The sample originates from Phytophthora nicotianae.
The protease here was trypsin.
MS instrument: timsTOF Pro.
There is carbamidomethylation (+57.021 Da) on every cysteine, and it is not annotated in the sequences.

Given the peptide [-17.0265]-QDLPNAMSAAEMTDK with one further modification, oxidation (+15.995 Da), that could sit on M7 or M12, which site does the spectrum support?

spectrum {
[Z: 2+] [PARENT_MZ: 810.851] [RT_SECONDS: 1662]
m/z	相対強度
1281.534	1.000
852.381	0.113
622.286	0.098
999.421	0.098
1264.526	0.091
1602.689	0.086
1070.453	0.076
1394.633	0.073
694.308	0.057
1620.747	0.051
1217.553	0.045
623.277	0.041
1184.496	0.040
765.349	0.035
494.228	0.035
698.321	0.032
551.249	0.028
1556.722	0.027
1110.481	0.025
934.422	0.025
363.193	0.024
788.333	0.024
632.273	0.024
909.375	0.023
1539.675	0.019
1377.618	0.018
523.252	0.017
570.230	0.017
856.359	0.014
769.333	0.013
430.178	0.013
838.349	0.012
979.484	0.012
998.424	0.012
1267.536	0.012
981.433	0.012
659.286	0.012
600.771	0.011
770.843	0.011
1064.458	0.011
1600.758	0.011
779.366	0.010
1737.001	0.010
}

A fit to y5 at 623.277, y6 at 694.308 and y8 at 852.381 is obtained with M7 and not with M12. It is on M7, making the peptide [-17.0265]-QDLPNAM[+15.9949]SAAEMTDK.

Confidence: 99%
Peak identities:
- 363.193: y3
- 494.228: y4
- 623.277: y5
- 694.308: y6
- 765.349: y7
- 852.381: y8
- 999.421: y9
- 1070.453: y10
- 1184.496: y11
- 1281.534: y12
- 1394.633: y13
- 551.249: b5
- 622.286: b6
- 769.333: b7
- 856.359: b8
- 998.424: b10
- 1217.553: y12-CH4SO
- 1264.526: y12-NH3
- 632.273: y12-H2O++
- 1377.618: y13-NH3
- 838.349: b8-H2O
- 909.375: b9-H2O
- 523.252: a5
- 430.178: PNAM[+15.9949] internal